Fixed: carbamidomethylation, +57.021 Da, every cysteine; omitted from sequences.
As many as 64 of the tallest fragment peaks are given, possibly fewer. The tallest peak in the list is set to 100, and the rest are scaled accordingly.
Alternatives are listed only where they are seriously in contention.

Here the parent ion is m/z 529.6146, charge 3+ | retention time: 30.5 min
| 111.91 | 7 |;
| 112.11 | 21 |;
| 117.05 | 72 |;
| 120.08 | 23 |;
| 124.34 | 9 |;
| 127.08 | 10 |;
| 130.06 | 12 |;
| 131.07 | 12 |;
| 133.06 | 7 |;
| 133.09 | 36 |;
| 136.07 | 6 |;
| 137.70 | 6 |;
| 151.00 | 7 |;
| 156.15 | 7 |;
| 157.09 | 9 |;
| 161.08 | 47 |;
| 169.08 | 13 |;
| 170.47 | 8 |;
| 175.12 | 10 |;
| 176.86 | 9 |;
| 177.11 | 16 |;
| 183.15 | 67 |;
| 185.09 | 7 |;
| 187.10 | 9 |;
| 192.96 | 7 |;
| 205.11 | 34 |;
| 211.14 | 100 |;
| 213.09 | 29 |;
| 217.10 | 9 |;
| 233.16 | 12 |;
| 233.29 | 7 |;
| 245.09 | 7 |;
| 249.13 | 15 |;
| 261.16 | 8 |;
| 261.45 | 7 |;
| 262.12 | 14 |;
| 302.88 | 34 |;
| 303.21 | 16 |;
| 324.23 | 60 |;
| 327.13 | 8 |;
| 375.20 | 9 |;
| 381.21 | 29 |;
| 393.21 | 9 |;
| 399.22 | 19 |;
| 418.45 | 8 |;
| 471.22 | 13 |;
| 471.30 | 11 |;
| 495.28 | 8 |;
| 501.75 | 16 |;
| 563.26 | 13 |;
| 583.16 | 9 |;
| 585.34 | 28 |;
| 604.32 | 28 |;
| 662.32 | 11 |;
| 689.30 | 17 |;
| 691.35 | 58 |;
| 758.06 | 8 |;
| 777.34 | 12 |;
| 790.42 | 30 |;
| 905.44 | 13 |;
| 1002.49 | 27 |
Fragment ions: y2 303.21 | y4 604.32 | y5 691.35 | y6 790.42 | y7 905.44 | y8 1002.49 | y8++ 501.75 | b2 211.14 | b3 324.23 | b4 471.30 | b5 585.34 | a1 112.11 | a2 183.15 | internal-PD-CO 185.09 | internal-PD 213.09 | internal-LF-CO 233.16 | internal-LF 261.16 | internal-FN 262.12 | internal-NPD 327.13 | internal-LFN 375.20 | F immonium 120.08
Peptide candidates:
- [Delta:H(2)C(2)]-LALFNPDVSWDRK	90%
Modified residues: an acetaldehyde adduct on the N-terminus
Calculated mass: 1585.8253 Da
Explained intensity: 50%
Species: Mus musculus
Neutral mass: 1585.822 Da
Residues the ladder does not order: L1-A2, W10-D11, R12-K13

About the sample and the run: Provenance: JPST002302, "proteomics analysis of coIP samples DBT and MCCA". Taxonomy: Mus musculus. Recorded for this sample: genotype: wild type; treatment: anti-DBT antibody pull-down. Protein digestion was performed with trypsin. Data were collected with HCD fragmentation on Q Exactive.